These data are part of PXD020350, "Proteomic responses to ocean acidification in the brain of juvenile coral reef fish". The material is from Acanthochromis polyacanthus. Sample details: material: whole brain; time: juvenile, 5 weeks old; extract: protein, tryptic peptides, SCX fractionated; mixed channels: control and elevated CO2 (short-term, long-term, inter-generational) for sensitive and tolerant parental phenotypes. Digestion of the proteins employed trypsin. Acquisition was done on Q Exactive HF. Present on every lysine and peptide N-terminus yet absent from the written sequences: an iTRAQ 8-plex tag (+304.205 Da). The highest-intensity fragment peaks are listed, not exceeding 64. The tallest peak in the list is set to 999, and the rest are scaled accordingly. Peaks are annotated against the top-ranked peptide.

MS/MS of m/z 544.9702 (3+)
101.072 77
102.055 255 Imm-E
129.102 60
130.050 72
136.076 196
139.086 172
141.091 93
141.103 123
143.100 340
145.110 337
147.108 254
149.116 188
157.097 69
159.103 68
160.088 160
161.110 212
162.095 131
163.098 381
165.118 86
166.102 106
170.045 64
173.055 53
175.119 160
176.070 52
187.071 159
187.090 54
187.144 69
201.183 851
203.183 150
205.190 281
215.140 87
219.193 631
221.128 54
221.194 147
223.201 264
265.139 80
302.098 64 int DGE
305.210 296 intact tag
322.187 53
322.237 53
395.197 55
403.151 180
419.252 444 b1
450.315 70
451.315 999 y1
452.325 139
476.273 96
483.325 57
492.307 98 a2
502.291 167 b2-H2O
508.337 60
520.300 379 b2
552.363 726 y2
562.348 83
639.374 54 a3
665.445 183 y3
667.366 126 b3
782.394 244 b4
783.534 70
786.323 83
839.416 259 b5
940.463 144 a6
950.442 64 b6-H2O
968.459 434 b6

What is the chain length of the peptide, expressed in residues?
A total of 9 residues.

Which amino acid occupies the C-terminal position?
That is lysine (K).

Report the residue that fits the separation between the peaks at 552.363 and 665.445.
Gap of 113.082 observed, consistent with residue mass 113.084 for leucine or isoleucine (L/I).

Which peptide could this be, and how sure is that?
- NTFDGELTK, secure, 99%

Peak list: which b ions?
b1, b2, b3, b4, b5 and b6.

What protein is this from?
Protein disulfide-isomerase (A0A3Q1E912), residues 213 to 221.